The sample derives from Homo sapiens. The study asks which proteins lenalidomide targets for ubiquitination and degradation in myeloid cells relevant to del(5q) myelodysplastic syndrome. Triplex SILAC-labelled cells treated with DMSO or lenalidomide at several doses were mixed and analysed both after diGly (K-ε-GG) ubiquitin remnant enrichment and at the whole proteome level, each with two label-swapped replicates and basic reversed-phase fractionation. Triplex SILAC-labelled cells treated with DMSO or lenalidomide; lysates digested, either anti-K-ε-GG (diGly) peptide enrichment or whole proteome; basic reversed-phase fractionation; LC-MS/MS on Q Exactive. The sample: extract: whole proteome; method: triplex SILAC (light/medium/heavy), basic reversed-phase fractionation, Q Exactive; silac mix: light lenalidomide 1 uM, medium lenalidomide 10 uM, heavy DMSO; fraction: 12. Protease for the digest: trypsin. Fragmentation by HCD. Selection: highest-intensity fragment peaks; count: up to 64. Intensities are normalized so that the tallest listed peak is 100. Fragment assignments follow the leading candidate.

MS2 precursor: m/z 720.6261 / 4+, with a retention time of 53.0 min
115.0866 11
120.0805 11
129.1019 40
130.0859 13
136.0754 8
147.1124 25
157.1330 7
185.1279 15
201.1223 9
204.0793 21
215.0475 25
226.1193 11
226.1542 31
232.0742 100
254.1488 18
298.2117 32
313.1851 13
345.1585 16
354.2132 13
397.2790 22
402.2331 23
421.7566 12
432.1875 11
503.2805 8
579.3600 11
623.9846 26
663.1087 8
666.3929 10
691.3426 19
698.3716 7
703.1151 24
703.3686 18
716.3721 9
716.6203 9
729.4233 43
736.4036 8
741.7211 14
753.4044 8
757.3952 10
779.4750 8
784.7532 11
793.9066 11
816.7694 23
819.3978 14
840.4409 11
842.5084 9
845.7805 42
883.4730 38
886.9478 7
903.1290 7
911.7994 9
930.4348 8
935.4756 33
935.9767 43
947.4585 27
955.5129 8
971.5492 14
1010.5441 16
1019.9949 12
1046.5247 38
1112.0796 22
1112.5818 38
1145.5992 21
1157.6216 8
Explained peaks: 147.1124 is y1, 729.4233 is y6, 842.5084 is y7, 421.7566 is y7 2+, 971.5492 is y8, 1157.6216 is y9, 736.4036 is y12 2+, 793.9066 is y13 2+, 886.9478 is y14 2+, 935.4756 is y15 2+, 623.9846 is y15 3+, 1112.0796 is y18 2+, 741.7211 is y18 3+, 816.7694 is y20 3+, 845.7805 is y21 3+, 883.4730 is y22 3+, 232.0742 is b2, 345.1585 is b3, 432.1875 is b4, 1010.5441 is b9, 911.7994 is b23 3+, 129.1019 is y1-H2O, 130.0859 is y1-NH3, 204.0793 is a2, 716.3721 is precursor-NH3 4+, 201.1223 is int(IS), 226.1193 is int(PQ), 226.1542 is int(PK), 313.1851 is int(SPK), 354.2132 is int(KPQ), 579.3600 is int(PKPQK), 716.6203 is precursor-NH3 4+ isotope, 935.9767 is y15 2+ isotope, 1112.5818 is y18 2+ isotope
Interpretation: AC(cam)ISPKPQKPWDKDAWEIPRESIK (high, 99%)
Calculated mass: 2878.4800 Da
Precursor error: -1.6 ppm
Bond coverage: 13 of 23
Protein match: Tyrosine-protein kinase Lyn (LYN, P07948)
Protein positions: 225-248
Organism: Homo sapiens
Neutral mass: 2878.475 Da